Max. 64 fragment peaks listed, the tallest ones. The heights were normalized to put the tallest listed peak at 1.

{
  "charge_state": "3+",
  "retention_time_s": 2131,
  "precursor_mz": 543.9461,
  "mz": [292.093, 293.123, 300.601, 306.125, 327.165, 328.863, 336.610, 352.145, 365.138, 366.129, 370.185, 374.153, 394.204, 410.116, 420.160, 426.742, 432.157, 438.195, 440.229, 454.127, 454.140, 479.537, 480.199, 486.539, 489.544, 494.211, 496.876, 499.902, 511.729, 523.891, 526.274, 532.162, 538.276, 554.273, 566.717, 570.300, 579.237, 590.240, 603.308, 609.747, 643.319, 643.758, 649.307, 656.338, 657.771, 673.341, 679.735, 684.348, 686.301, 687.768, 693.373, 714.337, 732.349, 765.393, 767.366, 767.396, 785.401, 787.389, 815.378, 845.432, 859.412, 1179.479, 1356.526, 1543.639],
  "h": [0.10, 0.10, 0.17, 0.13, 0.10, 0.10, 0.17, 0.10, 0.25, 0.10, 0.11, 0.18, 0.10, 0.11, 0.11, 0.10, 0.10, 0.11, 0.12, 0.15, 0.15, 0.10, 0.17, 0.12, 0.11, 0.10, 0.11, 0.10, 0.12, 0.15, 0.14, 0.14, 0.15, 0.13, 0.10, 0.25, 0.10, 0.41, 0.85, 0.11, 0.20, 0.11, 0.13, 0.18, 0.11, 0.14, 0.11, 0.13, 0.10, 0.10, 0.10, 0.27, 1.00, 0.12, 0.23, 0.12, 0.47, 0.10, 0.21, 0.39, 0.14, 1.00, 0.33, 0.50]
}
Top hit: TNKPWGTIEENGVGK
Reliability: 0.90
Other candidates: none close
Modified residues: none
Chemical formula: C71H112N20O24
Calculated mass: 1628.8158 Da
Error: +0.4 ppm
Share of listed intensity explained: 28%
Cleavages seen: 4 of 14
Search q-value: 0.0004
Order not fixed by the main ion series: T1-G6, E10-K15
What each peak is:
- b3-NH3, 327.165
- internal NKPW, 526.274
- parent-NH3³⁺, 538.276
- y6, 603.308
- b6, 684.348
- y7-H2O, 714.337
- y7, 732.349
- b7, 785.401
- y8, 845.432

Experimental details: organism=Flavobacterium johnsoniae. Outer membrane or OMV proteins digested by FASP with trypsin; nanoLC (C18 Aurora 25 cm, 60 min gradient) on timsTOF Pro with DDA-PASEF. Sample details: medium: CYE medium. Proteolysis was carried out with trypsin. Spectrometer: timsTOF Pro.